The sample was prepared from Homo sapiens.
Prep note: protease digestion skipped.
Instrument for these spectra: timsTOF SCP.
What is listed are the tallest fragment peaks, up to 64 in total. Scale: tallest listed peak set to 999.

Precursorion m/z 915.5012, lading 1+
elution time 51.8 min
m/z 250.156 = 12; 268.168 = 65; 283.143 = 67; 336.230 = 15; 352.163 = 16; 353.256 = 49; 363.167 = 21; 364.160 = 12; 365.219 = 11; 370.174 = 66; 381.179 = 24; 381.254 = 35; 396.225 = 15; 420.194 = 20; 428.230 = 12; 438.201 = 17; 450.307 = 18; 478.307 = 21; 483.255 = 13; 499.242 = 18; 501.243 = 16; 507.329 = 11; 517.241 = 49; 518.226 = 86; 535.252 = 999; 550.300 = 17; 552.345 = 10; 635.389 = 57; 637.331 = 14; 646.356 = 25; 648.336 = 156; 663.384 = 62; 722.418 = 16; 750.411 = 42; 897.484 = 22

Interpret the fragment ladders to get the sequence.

Precursor at m/z 915.5012 and 1+, hence neutral mass 914.494 Da.

y ions in order from the C-terminus, measured from water plus a proton (19.018):
y ion 381.179: +362.161 = unidentified residues
y ion 438.201: +57.022 = G
y ion 535.252: +97.051 = P
y ion 648.336: +113.084 = L/I
MH+ - last y ion: 267.17 = unidentified residues

b ladder as read from the N-terminus, with a proton (1.007) as the base:
b ion 268.168: +267.161 = unidentified residues
b ion 381.254: +113.086 = L/I
b ion 478.307: +97.053 = P
b ion 663.384: +185.077 = maybe A + N, or G + Q; order not shown
b ion 750.411: +87.027 = S
From: last b ion; to: whole peptide (MH+ - H2O); difference: 147.08 = F

Between the cleavages of b 663.384 and y 381.179, by the precursor mass: 128.05 = Q

Putting the steps together: {267.161}LPGQSF. This is not a full sequence. Mass does not tell L from I, so L stands for either.

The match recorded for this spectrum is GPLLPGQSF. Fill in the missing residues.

- GPL: calculated 267.158, observed 267.161
The peptide's calculated mass is 914.486 Da.

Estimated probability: 0.99
Peak annotations: 535.25: y5, 648.34: y6, 518.23: y5-NH3, 283.14: int. PGQ, 370.17: int. PGQS, 268.17: b3, 663.38: b7, 635.39: a7, 517.24: y5-H2O, 353.26: a4, 750.41: b8, 381.25: b4, 646.36: b7-NH3, 381.18: y3, 897.48: precursor-H2O, 478.31: b5, 363.17: y3-H2O, 420.19: y4-H2O, 450.31: a5, 438.20: y4, 722.42: a8, 396.23: int. LPGQ